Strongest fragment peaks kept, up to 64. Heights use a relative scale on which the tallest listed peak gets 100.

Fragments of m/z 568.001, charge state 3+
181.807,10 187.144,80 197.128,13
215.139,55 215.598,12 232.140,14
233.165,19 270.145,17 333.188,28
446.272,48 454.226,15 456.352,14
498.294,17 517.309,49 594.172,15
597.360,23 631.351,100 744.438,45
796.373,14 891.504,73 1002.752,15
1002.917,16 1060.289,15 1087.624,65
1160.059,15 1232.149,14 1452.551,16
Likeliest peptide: TLVSTLPVFLNALTGR (firm, 99%)
Modified residues: none
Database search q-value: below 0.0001
Protein's organism: Chlorobaculum tepidum
Residues the ladder does not order: T1-L2, V3-L6, P7-V8, G15-R16
What each peak is:
- 187.144: a2+
- 197.128: b2-H2O+
- 215.139: b2+
- 232.140: y2+
- 333.188: y3+
- 446.272: y4+
- 517.309: y5+
- 597.360: b6-H2O+
- 631.351: y6+
- 744.438: y7+
- 891.504: y8+
- 1087.624: y10+

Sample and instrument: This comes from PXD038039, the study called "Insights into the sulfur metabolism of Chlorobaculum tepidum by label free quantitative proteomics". Sampled organism(s): Chlorobaculum tepidum TLS. Experimental condition: material: whole cell lysate; time: 40 hours post incubation. The digestion used trypsin. Fragmentation: HCD.